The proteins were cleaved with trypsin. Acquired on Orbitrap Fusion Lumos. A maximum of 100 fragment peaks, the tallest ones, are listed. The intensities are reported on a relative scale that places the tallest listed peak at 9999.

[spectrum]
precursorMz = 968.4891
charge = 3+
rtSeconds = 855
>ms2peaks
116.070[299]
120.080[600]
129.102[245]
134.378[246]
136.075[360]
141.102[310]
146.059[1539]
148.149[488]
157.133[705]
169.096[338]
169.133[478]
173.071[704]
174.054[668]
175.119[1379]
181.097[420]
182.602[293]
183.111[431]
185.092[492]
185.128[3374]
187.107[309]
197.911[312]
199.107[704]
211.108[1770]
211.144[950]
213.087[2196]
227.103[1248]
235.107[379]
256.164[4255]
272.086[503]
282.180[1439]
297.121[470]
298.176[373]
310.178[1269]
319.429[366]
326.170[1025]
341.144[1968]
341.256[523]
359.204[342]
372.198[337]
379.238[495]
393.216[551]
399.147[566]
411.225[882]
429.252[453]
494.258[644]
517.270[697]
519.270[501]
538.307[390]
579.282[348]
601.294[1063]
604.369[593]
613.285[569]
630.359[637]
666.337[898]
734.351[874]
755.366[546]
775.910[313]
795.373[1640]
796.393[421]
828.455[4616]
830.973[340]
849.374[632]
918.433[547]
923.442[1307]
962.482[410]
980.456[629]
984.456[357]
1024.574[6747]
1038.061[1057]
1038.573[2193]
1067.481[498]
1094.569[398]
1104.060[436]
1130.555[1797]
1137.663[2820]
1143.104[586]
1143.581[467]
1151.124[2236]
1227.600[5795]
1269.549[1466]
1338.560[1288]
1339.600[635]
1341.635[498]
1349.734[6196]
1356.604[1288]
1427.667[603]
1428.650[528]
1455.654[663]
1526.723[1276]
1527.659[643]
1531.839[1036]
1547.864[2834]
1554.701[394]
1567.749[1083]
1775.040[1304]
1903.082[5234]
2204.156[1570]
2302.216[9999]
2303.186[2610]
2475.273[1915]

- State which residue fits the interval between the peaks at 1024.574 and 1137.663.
  The spacing of 113.089 matches leucine or isoleucine (L/I), whose residue mass is 113.084.

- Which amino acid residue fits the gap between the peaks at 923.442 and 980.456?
  Difference 57.014, in line with glycine (G) (residue mass 57.021).

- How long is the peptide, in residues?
  27 residues long.

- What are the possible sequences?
  RSQFFEQGSSDSVVPDLPVPTISAPSR (almost certain)

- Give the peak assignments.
  1024.574 = y10+, 1349.734 = y13+, 828.455 = y8+, 1547.864 = y15+, 1137.663 = y11+, 795.373 = b6+, 1269.549 = b11+, 175.119 = y1+, 923.442 = b7+, 1338.560 = b12-H2O+, 1356.604 = b12+, 1526.723 = a14+, 326.170 = internal PDL, 666.337 = b5+, 411.225 = internal VVPD, 517.270 = y5+, 1455.654 = b13+, 630.359 = y6+, 980.456 = b8+, 120.080 = immonium F, 519.270 = b4+, 1067.481 = b9+, 962.482 = parent-H2O+++, 1554.701 = b14+, 298.176 = internal VPT, 359.204 = y3+, 372.198 = b3+

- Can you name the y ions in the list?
  y1, y3, y5, y6, y8, y10, y11, y13 and y15.

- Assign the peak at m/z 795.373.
  m/z 795.373, ion b6+, the first 6 residues (RSQFFE), charge 1+.

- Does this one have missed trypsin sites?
  1, C-terminal to R1.